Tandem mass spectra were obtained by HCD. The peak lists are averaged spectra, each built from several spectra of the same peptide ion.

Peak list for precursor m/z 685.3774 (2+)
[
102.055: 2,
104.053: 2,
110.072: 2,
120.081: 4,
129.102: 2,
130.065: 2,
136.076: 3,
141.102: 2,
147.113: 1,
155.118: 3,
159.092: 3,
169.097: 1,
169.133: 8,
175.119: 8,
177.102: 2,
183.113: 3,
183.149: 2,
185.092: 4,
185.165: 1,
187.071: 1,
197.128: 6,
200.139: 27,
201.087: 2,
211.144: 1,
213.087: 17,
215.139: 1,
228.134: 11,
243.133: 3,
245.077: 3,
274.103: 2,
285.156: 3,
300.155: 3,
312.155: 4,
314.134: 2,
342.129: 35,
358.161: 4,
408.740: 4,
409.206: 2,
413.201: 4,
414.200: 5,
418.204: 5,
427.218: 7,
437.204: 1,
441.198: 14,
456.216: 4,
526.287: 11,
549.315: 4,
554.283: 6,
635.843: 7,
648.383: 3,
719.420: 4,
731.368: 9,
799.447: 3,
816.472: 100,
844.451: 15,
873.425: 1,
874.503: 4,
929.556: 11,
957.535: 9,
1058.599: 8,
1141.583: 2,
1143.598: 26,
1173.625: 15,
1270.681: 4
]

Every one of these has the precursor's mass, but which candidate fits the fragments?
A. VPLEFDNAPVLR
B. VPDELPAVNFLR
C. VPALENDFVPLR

Answer: B, VPDELPAVNFLR. Totals of matched b and y ions: 5 for A, 15 for B and 5 for C.

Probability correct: 99%
Ion assignments: 816.472 (y7), 342.129 (PDE internal), 213.087 (PD internal), 1173.625 (y10), 441.198 (b4), 526.287 (a5), 929.556 (y8), 175.119 (y1), 169.133 (a2), 1058.599 (y9), 635.843 (y11++), 197.128 (b2), 554.283 (b5), 719.420 (y6), 312.155 (b3), 408.740 (y7++), 1270.681 (y11), 120.081 (immonium F), 413.201 (a4), 549.315 (y4), 185.092 (PD-CO internal), 358.161 (DEL internal), 285.156 (AVN internal), 245.077 (DE internal), 648.383 (y5), 799.447 (y7-NH3), 243.133 (EL internal), 102.055 (immonium E), 141.102 (PA-CO internal), 183.149 (LP-CO internal), 215.139 (EL-CO internal), 169.097 (PA internal), 211.144 (LP internal)